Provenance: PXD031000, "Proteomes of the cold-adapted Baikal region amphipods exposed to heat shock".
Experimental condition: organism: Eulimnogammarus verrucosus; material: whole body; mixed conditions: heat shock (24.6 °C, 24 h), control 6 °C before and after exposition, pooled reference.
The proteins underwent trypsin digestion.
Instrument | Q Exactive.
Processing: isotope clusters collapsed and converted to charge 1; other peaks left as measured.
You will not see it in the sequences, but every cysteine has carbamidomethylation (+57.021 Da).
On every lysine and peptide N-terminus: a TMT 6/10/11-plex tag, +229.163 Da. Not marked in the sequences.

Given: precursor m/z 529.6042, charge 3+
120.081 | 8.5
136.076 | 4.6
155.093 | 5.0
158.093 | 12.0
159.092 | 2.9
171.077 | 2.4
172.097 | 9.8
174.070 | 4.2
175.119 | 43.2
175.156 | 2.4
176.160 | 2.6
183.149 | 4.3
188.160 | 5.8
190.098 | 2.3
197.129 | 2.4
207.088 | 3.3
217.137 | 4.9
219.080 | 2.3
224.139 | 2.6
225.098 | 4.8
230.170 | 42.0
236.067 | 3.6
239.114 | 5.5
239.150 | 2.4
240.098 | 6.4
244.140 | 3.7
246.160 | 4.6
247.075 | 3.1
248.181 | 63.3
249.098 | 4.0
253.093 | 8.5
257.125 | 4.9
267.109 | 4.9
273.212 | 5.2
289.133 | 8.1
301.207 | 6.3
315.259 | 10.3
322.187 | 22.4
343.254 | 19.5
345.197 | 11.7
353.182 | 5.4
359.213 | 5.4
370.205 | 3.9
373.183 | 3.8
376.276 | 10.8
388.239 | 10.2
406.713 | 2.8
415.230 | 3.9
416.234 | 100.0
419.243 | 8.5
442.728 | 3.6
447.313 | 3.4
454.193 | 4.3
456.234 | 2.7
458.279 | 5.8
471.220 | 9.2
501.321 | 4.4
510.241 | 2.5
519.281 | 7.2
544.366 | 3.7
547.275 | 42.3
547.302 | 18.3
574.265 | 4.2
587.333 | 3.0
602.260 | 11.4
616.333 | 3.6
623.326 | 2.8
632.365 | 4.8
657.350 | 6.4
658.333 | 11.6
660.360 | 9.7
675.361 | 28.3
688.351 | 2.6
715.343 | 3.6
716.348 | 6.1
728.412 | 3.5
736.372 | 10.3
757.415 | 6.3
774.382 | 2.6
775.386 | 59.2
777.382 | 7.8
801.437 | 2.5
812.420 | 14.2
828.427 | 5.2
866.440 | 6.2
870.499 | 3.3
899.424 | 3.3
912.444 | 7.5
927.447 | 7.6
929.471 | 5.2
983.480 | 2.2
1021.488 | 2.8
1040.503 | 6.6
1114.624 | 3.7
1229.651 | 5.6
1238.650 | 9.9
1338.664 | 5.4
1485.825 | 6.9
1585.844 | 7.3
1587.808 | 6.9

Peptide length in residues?
Peptide length = 11 residues.

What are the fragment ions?
ion	m/z
y1-NH3	158.093
y1	175.119
int. DM-CO	219.080
int. DH-CO	225.098
intact tag	230.170
int. DM	247.075
int. DH	253.093
int. QQ	257.125
a1	273.212
y2-NH3	289.133
b1	301.207
a2	388.239
y6^2	406.713
b2	416.234
y3	419.243
a3	519.281
b3	547.275
y4	547.302
a4	632.365
y5-NH3	658.333
b4	660.360
y5	675.361
b5	775.386
y6	812.420
b6	912.444
y7	927.447
b7	1040.503

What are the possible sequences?
ADMIDHQQLMR (near certain, 99%)

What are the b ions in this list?
b1, b2, b3, b4, b5, b6 and b7.

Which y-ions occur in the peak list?
y1, y3, y4, y5, y6 and y7.

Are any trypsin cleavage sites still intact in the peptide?
There are none.